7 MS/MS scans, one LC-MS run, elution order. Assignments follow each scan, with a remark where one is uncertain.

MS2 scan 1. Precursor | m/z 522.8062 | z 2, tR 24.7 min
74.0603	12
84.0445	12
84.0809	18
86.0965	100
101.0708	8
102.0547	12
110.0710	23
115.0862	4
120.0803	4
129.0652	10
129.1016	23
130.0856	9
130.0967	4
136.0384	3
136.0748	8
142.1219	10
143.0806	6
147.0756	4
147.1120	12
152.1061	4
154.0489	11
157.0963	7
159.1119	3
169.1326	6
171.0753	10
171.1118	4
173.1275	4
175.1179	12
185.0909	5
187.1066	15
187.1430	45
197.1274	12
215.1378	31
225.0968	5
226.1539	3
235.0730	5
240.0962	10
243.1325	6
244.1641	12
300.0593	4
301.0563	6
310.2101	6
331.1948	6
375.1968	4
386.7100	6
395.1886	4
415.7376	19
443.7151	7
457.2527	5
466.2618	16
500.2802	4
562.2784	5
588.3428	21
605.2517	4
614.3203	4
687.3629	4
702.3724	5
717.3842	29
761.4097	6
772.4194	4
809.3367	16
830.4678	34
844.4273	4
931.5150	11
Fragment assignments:
imm. T	74.0603
imm. E-H2O	84.0445
imm. K-NH3	84.0809
imm. L/I	86.0965
imm. E	102.0547
y1-H2O	129.1016
y1-NH3	130.0856
y1	147.1120
internal-PS-CO	157.0963
internal-PS	185.0909
a2	187.1430
b2-H2O	197.1274
b2	215.1378
internal-LE	243.1325
b3-H2O	310.2101
y3	331.1948
y7++	415.7376
y8-H2O++	457.2527
y8++	466.2618
internal-LETR	500.2802
y5	588.3428
y6	717.3842
y7	830.4678
y8	931.5150
Peptide call: LTLETRPSK 98%
Precursor error: +0.3 ppm
Species: Sparus aurata

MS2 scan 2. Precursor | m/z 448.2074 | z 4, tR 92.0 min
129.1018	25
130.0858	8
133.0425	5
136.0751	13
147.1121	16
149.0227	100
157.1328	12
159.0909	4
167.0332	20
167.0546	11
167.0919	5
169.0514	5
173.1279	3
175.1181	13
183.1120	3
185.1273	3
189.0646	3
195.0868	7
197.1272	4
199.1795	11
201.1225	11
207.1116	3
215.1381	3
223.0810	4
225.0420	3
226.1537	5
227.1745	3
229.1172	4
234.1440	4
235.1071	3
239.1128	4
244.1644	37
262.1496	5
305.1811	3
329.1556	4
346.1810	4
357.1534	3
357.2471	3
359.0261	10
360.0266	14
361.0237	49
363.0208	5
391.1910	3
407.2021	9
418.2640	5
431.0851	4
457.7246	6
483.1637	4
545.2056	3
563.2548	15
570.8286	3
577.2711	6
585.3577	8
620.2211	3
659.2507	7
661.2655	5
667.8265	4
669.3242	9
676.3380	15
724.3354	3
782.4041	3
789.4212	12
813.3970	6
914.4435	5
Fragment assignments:
a1	133.0425
imm. W	159.0909
y1	175.1181
y2	262.1496
y6++	407.2021
y7++	457.7246
y4	563.2548
y11++	667.8265
y5	676.3380
y6	813.3970
y7	914.4435
Peptide call: C[+57.0215]TGHSSFVTHLDWSR 90%
Precursor error: +0.2 ppm
Species: Sparus aurata

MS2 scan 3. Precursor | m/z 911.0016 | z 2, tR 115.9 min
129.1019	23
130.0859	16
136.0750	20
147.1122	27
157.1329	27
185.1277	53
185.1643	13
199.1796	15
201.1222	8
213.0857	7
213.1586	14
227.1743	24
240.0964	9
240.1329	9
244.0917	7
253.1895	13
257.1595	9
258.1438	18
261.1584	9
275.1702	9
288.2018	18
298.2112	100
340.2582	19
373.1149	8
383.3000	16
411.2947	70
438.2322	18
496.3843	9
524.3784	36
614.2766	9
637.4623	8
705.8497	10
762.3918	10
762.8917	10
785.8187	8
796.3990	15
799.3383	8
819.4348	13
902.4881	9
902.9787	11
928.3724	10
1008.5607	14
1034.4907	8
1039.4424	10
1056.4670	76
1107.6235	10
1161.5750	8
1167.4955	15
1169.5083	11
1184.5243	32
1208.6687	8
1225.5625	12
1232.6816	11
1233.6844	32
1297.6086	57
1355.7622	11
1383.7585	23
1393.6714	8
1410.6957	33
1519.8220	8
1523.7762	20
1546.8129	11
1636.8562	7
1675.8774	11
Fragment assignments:
a2	199.1796
b2	227.1743
b3	298.2112
a4	383.3000
b4	411.2947
a5	496.3843
b5	524.3784
y12++	705.8497
y13++	762.3918
y13++ iso1	762.8917
p-NH3++	902.4881
y11	1297.6086
y12-NH3	1393.6714
y12	1410.6957
y13	1523.7762
Peptide call: LLAILQHSTQVEPSER 80%

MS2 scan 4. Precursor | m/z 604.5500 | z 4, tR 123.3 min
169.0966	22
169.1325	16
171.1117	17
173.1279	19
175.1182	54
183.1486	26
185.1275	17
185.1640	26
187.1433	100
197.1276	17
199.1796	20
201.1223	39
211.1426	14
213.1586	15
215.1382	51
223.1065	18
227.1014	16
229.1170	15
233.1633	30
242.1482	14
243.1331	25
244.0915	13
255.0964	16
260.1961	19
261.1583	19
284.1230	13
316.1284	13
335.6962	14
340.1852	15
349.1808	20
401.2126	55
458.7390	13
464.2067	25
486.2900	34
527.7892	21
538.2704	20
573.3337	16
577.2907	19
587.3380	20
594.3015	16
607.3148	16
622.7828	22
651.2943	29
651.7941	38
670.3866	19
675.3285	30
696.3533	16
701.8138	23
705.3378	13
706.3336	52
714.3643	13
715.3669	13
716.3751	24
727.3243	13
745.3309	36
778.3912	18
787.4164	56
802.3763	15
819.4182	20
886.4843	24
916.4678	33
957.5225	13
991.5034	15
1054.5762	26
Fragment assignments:
y1	175.1182
a2	187.1433
b2-H2O	197.1276
b2	215.1382
internal-GPE	284.1230
y3	401.2126
y4	538.2704
y10++	622.7828
y11++	651.2943
y11++ iso1	651.7941
y5	675.3285
b7-H2O	696.3533
y12++	701.8138
b7	714.3643
y13++	745.3309
Peptide call: TIEDAIAVLSTGPEDLDHHPER 90%
Precursor error: -0.2 ppm
Species: Sparus aurata
Another precursor seems to contribute: ELLNTYYPIEIDSSR, charge 3, m/z 604.97; its peaks: b2 243.1331, y3 349.1808, y4 464.2067, y5 577.2907, y6 706.3336, y7 819.4182, y8 916.4678

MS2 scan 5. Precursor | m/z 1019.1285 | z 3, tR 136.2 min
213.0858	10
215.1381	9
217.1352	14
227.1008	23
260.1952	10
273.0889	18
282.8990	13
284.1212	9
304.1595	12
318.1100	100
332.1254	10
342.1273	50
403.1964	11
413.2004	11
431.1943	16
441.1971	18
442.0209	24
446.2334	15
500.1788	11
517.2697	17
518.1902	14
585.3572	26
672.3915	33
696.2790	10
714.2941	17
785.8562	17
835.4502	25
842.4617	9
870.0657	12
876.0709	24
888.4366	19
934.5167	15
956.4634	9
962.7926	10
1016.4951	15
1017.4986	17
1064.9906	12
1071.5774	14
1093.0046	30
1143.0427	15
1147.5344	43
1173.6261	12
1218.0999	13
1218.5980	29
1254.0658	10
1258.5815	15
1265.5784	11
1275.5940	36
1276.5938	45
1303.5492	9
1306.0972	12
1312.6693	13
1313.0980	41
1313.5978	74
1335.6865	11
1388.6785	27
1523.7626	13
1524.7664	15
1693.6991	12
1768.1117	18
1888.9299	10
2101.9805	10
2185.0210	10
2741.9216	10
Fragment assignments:
y2	260.1952
b3	318.1100
internal-PED	342.1273
a4	403.1964
internal-SPDL	413.2004
b4	431.1943
internal-PEDV	441.1971
y5	585.3572
y6	672.3915
y7	835.4502
y8	934.5167
y16++	956.4634
y9	1071.5774
y19++	1093.0046
y23++	1313.0980
y23++ iso1	1313.5978
y11	1335.6865
y13	1523.7626
y13 iso1	1524.7664
Peptide call: GEMLPEDVGTDDC[+57.0215]LTSYTHVYSPDLLK 90%
Precursor error: -6.6 ppm
Species: Sparus aurata

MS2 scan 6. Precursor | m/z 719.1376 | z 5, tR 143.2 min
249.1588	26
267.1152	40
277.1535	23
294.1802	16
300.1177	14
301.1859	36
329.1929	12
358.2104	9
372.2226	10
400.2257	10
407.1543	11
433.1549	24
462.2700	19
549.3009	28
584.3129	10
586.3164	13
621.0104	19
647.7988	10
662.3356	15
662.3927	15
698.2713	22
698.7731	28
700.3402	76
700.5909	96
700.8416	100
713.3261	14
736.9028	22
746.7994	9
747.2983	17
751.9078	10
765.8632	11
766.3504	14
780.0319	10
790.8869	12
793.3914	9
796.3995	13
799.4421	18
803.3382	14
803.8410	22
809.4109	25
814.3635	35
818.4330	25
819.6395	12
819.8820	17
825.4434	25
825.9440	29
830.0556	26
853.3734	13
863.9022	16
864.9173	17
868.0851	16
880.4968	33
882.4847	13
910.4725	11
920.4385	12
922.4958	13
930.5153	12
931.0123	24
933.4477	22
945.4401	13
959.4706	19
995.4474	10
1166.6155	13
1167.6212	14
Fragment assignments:
y2-NH3	277.1535
y2	294.1802
b3-H2O	300.1177
y7++	400.2257
b4	433.1549
y4	462.2700
y5	549.3009
y10++	586.3164
y14++	796.3995
y7	799.4421
y25+++	933.4477
y8	959.4706
Peptide call: STEDVFDPRPAQSSSVC[+57.0215]HSFADVLC[+57.0215]HISPAFK 90%
Precursor error: -1.2 ppm
Species: Sparus aurata

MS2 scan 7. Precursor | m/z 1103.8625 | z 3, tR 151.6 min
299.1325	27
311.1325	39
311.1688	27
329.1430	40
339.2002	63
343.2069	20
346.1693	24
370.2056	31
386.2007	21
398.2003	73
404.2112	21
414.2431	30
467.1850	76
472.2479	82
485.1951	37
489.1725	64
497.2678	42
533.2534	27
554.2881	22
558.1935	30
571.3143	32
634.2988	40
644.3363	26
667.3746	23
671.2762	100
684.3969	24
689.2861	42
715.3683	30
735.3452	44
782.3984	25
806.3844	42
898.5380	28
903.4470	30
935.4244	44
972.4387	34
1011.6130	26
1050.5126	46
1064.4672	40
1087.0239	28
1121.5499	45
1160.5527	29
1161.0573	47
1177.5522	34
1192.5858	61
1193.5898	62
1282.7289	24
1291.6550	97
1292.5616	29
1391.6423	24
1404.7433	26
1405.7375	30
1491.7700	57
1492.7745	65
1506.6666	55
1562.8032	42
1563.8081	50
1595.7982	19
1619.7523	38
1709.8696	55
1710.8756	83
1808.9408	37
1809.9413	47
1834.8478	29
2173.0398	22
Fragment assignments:
b3-H2O	311.1325
b3	329.1430
internal-PIQ	339.2002
y3-H2O	386.2007
y3	404.2112
b4	489.1725
y4	533.2534
internal-PIQSQ	554.2881
b5-H2O	558.1935
y5	634.2988
internal-PIQSQL	667.3746
b6-H2O	671.2762
b6	689.2861
y6	735.3452
y7	806.3844
y8	935.4244
b9-H2O	972.4387
y9	1064.4672
y19++	1087.0239
y20++	1160.5527
y20++ iso1	1161.0573
y10	1177.5522
y12	1391.6423
y13	1506.6666
y14	1619.7523
y16	1834.8478
y19	2173.0398
Peptide call: [+42.0106]-ASQC[+57.0215]SLSTLFPIQSQLDVDLEEATTEQEK 99%
Precursor error: +1.5 ppm
Species: Sparus aurata

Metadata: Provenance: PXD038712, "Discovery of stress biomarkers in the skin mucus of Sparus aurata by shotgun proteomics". Sample organism: Sparus aurata. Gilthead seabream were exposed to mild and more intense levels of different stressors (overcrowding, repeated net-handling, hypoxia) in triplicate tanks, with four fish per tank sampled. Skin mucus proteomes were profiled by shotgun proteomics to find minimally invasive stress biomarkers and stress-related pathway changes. Conditions of this sample: material: skin mucus; treatment: hypoxia. Protein digestion was performed with trypsin. Acquisition was done on Q Exactive.